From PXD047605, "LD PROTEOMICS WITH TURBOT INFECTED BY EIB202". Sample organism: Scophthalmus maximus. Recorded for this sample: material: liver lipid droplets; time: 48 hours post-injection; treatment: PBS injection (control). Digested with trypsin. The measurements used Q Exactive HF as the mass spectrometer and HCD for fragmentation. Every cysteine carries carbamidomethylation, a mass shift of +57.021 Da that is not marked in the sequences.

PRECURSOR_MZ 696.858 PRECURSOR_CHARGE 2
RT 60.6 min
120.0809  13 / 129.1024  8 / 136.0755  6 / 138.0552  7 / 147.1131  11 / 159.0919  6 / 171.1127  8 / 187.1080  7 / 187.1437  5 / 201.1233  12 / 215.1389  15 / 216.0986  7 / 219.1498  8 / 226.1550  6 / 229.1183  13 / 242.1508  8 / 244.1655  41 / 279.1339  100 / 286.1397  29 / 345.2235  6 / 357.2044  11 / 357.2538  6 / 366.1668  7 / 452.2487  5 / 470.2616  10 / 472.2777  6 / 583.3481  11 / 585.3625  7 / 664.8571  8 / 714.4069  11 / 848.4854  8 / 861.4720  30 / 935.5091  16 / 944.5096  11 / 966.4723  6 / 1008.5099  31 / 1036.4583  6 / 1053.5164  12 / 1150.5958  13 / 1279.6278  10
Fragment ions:
147.1131: y(1)
244.1655: y(2)
357.2538: y(3)
472.2777: y(4)
585.3625: y(5)
714.4069: y(6)
861.4720: y(7)
1008.5099: y(8)
1279.6278: y(11)
171.1127: b(2)
286.1397: b(3)
1036.4583: b(9)
129.1024: y(1)-18
226.1550: y(2)-18
944.5096: y(8)-64
664.8571: p-64(2+)
120.0809: Imm-F
Proposed peptides: {"LGDVM(ox)FEIDLPK": "near certain, 99%"}
Formula: C63H101N13O20S
Monoisotopic mass: 1391.7007 Da
Intensity explained: 45%
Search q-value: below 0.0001
Measured neutral mass: 1391.701 Da
Order not shown by the fragments: none